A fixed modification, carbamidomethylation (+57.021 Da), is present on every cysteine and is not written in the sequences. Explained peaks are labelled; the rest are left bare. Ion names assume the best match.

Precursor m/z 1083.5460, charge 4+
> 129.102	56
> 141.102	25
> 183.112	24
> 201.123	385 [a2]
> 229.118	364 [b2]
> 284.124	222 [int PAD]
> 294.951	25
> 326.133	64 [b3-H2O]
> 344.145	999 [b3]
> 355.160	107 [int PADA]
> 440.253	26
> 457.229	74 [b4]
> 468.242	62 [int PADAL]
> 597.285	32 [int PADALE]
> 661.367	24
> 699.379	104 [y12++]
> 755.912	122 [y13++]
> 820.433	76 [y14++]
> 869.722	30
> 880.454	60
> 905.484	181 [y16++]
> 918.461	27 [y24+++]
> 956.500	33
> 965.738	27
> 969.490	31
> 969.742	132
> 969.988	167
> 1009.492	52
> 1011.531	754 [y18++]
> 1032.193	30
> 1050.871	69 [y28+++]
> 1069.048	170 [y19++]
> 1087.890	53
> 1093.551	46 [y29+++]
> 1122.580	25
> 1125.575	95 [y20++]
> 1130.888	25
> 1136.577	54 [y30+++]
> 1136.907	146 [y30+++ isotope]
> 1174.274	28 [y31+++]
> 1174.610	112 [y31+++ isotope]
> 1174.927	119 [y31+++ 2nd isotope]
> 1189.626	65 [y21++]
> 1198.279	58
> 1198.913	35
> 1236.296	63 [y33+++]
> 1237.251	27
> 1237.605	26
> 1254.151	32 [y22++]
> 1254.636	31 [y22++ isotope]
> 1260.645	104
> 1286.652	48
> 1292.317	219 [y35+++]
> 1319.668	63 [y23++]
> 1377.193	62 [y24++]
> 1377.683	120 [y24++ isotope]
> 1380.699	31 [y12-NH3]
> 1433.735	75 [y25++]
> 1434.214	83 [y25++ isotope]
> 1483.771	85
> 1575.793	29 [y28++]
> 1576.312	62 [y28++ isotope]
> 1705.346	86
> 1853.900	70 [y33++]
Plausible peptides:
#1 DLDLPADALEQGQVIDMEKIDPDAVELPAWYRPNPGLAR 99%
Chemical formula: C192H300N50O62S | Theoretical neutral mass: 4330.1580 Da | Share of listed intensity explained: 80% | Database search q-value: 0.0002 | Measured neutral mass: 4330.155 Da

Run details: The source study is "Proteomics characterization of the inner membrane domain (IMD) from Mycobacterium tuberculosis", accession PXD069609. Taxon: Mycobacterium tuberculosis TBR27. Sample details: material: inner membrane domain fraction; medium: Middlebrook 7H9 with OADC. Digestion was done with trypsin. Instrument for these spectra: Q Exactive.